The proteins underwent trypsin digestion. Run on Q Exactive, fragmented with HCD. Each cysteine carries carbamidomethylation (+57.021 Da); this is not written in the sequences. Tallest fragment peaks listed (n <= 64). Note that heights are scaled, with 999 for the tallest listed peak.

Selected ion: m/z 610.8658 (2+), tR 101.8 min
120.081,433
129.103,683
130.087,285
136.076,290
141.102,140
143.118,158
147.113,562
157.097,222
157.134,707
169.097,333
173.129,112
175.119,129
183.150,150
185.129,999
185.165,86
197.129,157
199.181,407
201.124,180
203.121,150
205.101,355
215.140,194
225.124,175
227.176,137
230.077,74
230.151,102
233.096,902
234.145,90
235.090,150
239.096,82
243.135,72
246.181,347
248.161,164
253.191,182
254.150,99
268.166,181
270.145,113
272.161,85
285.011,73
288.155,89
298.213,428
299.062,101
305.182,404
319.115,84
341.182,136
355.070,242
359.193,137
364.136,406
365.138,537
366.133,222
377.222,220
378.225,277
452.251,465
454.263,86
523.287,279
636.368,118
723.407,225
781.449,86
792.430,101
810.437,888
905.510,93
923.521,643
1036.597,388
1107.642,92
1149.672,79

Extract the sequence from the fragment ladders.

The neutral mass calculated from the precursor m/z 610.8658 and charge 2+ is 1219.717 Da.

y ions read from the C-terminal end; the starting point is water plus a proton (19.018):
y1 147.113: +128.095 = K
y2 248.161: +101.048 = T
y3 305.182: +57.021 = G
y4 452.251: +147.069 = F
y5 523.287: +71.036 = A
y6 636.368: +113.081 = L/I
y7 723.407: +87.039 = S
y8 810.437: +87.030 = S
y9 923.521: +113.084 = L/I
y10 1036.597: +113.076 = L/I
y11 1107.642: +71.045 = A
The whole peptide (MH+) lies 113.08 above the last y ion, matching L/I

Reading from the N-terminal end, the b series starts at a proton (1.007):
b2 185.129: +184.122 = tentatively A + L/I, order unknown
b3 298.213: +113.084 = L/I

Spectrum assigned to LAILSSLAFGTK (calc. 1219.718 Da). Telling L from I takes more than these masses.

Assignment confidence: high, 99%
Peaks accounted for:
ion	m/z
b2	185.129
y8	810.437
a2	157.134
y1-H2O	129.103
y9	923.521
y1	147.113
y4	452.251
imm(F)	120.081
b3	298.213
int(IL-CO)	199.181
y3	305.182
y10	1036.597
y1-NH3	130.087
y5	523.287
y7	723.407
int(LS)	201.124
y2	248.161
int(SSLA)	359.193
int(IL)	227.176
y6	636.368
int(LS-CO)	173.129
y2-H2O	230.151
y8-H2O	792.430
int(SLA-H2O)	254.150
y9-H2O	905.510
y11	1107.642
y3-NH3	288.155
int(SLA)	272.161